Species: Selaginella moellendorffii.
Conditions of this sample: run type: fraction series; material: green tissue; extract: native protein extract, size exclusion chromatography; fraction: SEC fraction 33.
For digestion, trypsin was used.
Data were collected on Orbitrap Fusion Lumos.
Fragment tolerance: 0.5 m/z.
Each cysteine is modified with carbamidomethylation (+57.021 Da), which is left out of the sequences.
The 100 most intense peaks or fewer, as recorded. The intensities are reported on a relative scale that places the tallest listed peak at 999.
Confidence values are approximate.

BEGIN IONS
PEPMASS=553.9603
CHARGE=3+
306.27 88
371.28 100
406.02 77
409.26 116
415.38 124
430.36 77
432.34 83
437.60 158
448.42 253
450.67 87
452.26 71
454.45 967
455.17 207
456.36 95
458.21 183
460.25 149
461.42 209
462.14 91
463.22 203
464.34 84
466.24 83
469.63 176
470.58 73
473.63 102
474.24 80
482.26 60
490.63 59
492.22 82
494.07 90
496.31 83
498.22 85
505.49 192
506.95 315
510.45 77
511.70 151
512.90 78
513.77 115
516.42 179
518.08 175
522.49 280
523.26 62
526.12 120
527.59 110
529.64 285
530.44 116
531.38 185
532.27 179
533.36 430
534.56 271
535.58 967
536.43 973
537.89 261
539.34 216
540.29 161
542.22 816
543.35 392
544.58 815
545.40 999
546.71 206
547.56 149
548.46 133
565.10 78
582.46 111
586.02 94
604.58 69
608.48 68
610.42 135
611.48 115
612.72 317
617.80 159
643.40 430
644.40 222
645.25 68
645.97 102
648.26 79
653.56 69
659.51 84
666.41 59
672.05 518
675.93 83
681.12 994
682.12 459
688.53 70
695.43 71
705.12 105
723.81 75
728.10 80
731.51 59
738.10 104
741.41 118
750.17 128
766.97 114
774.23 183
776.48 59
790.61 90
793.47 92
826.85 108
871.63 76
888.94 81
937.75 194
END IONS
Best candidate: LWHTGKPVMAYTQK, 85%
Mods: none
Chemical formula: C77H118N20O19S
Theoretical neutral mass: 1658.8603 Da
Explained intensity: 19%
Neutral mass: 1658.859 Da
Stretches of unproven order: T4-G5, K6-V8, Y11-K14
Interpreted peaks: a3+ at 409.26; y12+++ at 454.45; b8++ or y8-H2O++ at 460.25; y9++ at 533.36; y4+ at 539.34; y5+ at 610.42; y11++ at 612.72; y12++ at 681.12; a6+ at 695.43; y6+ at 741.41; y13++ at 774.23